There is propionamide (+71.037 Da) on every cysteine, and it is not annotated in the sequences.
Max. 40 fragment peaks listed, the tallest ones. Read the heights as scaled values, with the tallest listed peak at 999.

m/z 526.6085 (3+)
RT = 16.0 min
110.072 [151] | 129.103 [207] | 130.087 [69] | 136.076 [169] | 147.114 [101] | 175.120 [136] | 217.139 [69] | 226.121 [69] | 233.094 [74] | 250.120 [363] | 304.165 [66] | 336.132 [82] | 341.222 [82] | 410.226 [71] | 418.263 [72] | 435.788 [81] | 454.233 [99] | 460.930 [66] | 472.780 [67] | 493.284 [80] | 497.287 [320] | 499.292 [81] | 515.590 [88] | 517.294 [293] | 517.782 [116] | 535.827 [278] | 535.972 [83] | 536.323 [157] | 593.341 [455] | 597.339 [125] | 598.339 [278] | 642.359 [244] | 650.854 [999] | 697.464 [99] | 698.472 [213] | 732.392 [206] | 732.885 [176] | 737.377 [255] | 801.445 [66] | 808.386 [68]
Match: NYDDAELAKRNLR, 99%
Theoretical neutral mass: 1576.7958 Da
Mass error: +5.0 ppm
Bond coverage: 6 of 12
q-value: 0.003
Precursor neutral mass: 1576.804 Da
Fragment annotation:
110.072 [151] [n/a] | 129.103 [207] [n/a] | 130.087 [69] [n/a] | 136.076 [169] [imm Y] | 147.114 [101] [n/a] | 175.120 [136] [y1] | 217.139 [69] [n/a] | 226.121 [69] [n/a] | 233.094 [74] [n/a] | 250.120 [363] [a2] | 304.165 [66] [n/a] | 336.132 [82] [n/a] | 341.222 [82] [n/a] | 410.226 [71] [n/a] | 418.263 [72] [n/a] | 435.788 [81] [y7++] | 454.233 [99] [n/a] | 460.930 [66] [n/a] | 472.780 [67] [n/a] | 493.284 [80] [n/a] | 497.287 [320] [n/a] | 499.292 [81] [n/a] | 515.590 [88] [n/a] | 517.294 [293] [n/a] | 517.782 [116] [n/a] | 535.827 [278] [y9++] | 535.972 [83] [n/a] | 536.323 [157] [n/a] | 593.341 [455] [y10++] | 597.339 [125] [n/a] | 598.339 [278] [n/a] | 642.359 [244] [n/a] | 650.854 [999] [y11++] | 697.464 [99] [n/a] | 698.472 [213] [n/a] | 732.392 [206] [y12++] | 732.885 [176] [n/a] | 737.377 [255] [n/a] | 801.445 [66] [n/a] | 808.386 [68] [n/a]

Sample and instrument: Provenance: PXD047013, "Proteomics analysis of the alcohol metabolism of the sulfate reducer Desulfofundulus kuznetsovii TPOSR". This one is from Desulfofundulus sp. TPOSR. Experimental condition: strain: TPOSR (DSM 110707); genome: GCF_011393055.1; material: cells; treatment: lactate (20 mM) as electron donor; time: mid-exponential phase. Proteolysis was carried out with trypsin. Fragmentation by HCD; spectra measured on Orbitrap Exploris 480.